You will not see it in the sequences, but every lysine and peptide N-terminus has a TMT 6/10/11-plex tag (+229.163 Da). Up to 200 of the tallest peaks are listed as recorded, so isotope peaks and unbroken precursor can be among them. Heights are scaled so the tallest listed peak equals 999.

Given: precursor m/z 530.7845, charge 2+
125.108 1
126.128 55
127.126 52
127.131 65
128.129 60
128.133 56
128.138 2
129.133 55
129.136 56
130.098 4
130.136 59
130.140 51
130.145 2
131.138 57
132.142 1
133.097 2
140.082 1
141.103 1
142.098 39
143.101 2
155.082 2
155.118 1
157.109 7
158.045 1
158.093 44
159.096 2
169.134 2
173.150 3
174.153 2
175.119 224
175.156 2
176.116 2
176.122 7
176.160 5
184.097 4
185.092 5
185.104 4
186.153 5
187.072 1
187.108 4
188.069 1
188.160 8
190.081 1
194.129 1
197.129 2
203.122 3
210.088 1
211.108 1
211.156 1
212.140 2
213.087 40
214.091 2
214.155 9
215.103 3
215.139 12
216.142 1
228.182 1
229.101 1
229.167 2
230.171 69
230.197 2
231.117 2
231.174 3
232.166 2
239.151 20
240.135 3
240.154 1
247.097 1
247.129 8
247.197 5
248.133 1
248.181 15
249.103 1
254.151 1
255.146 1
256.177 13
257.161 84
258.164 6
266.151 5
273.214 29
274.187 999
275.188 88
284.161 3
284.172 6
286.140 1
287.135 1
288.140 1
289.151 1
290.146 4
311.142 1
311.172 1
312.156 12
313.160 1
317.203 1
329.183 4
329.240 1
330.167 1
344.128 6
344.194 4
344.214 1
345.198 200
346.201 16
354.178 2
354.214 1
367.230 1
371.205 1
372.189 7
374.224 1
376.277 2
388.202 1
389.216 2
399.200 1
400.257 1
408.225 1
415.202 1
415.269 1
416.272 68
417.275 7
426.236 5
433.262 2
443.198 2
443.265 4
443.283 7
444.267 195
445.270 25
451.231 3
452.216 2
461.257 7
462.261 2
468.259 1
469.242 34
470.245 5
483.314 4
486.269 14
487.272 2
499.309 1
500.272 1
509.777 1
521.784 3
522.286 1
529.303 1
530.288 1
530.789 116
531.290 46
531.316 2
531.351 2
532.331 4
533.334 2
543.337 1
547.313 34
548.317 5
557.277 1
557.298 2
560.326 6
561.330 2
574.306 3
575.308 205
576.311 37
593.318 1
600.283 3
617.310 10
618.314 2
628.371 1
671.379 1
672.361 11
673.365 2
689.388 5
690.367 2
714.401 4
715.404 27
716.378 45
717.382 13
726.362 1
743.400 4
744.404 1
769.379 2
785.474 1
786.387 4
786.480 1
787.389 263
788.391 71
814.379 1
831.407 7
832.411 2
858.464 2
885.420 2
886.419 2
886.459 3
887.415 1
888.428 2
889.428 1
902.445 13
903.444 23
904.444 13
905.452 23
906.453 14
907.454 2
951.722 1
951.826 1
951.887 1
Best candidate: DVMPDVR
Estimated confidence: very strong
Elemental formula: C42[13C]4H78N11[15N]O14S
Error: -3.9 ppm
Cleavages seen: 6 of 6
From protein: Glucose-6-phosphate isomerase (Pgi, P52029)
Species: Drosophila melanogaster
Neutral mass: 1059.554 Da
Stretches of unproven order: none
Marked peaks: 126.128 tag reporter, 127.126 tag reporter, 127.131 tag reporter, 128.129 tag reporter, 128.133 tag reporter, 128.138 tag reporter, 129.133 tag reporter, 129.136 tag reporter, 130.136 tag reporter, 130.140 tag reporter, 130.145 tag reporter, 131.138 tag reporter, 132.142 tag reporter iso1, 157.109 y1-18, 158.093 y1-17, 159.096 y1-17 iso1, 175.119 y1, 176.122 y1 iso1, 185.092 internal PD-28, 187.108 internal DV-28, 203.122 internal VM-28, 213.087 internal PD, 214.091 internal PD iso1, 215.103 internal DV, 229.101 internal MP, 230.171 whole tag, 231.117 internal VM, 231.174 whole tag iso1, 256.177 y2-18, 257.161 y2-17, 258.164 y2-17 iso1, 274.187 y2, 275.188 y2 iso1, 312.156 internal PDV, 313.160 internal PDV iso1, 317.203 a1, 344.128 internal MPD, 345.198 b1, 346.201 b1 iso1, 371.205 y3-18, 372.189 y3-17, 389.216 y3, 416.272 a2, 417.275 a2 iso1, 443.198 internal VMPD, 444.267 b2, 445.270 b2 iso1, 468.259 y4-18, 469.242 y4-17, 470.245 y4-17 iso1, 486.269 y4, 487.272 y4 iso1, 521.784 precursor-18(2+), 522.286 precursor-18(2+) iso1, 530.789 precursor(2+), 531.290 precursor(2+) iso1, 547.313 a3, 548.317 a3 iso1, 557.298 b3-18, 575.308 b3, 576.311 b3 iso1, 600.283 y5-17, 617.310 y5, 618.314 y5 iso1, 672.361 b4, 673.365 b4 iso1, 716.378 y6, 717.382 y6 iso1, 769.379 b5-18, 787.389 b5, 788.391 b5 iso1, 858.464 a6, 886.459 b6

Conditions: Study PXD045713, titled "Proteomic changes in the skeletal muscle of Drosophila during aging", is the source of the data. The biological source of the sample is Drosophila melanogaster. Sample details: run type: fraction series; strain: w1118; material: thorax (skeletal muscle), male; mixed conditions: age 1 week and 8 weeks; fraction: 4. The proteins were cleaved with trypsin. Fragmentation was carried out by HCD, with Orbitrap Fusion as the instrument.